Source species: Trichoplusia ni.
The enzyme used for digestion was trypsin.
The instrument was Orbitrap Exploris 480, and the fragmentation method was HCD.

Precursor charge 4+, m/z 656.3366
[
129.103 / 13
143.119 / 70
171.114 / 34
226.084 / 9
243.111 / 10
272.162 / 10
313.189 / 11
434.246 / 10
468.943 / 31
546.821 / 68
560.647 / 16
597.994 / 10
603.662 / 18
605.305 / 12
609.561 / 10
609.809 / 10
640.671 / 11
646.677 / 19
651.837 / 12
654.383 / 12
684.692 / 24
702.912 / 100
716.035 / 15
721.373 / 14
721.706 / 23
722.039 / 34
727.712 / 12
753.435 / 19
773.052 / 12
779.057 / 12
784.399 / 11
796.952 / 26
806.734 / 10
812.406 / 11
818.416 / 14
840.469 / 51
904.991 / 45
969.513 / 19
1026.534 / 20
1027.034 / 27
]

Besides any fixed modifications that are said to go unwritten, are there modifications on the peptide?
None to report.

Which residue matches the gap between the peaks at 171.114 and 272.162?
The gap comes to 101.048. The residue that fits is threonine (T), residue mass 101.048.

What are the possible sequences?
GLTGNQNEESSTPSKPKPTSRPGPR [near certain]

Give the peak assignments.
| m/z | ion |
|---|---|
| 702.912 | y13 2+ |
| 143.119 | a2 |
| 546.821 | y10 2+ |
| 840.469 | y16 2+ |
| 904.991 | y17 2+ |
| 171.114 | b2 |
| 468.943 | y13 3+ |
| 1027.034 | y19 2+ M+1 |
| 796.952 | y15 2+ |
| 684.692 | y19 3+ |
| 1026.534 | y19 2+ |
| 969.513 | y18 2+ |
| 753.435 | y14 2+ |
| 646.677 | y18 3+ |
| 603.662 | y17 3+ |
| 560.647 | y16 3+ |
| 651.837 | p-H2O 4+ |
| 654.383 | y12 2+ |
| 313.189 | int(PSK) |
| 784.399 | b23 3+ |
| 434.246 | y8 2+ |
| 272.162 | b3 |
| 243.111 | int(NQ) |

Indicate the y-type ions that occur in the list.
y8, y10, y12, y13, y14, y15, y16, y17, y18 and y19.

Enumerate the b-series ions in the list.
b2, b3 and b23.

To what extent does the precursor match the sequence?
The deviation from the calculated m/z of 656.3362 is +0.6 ppm.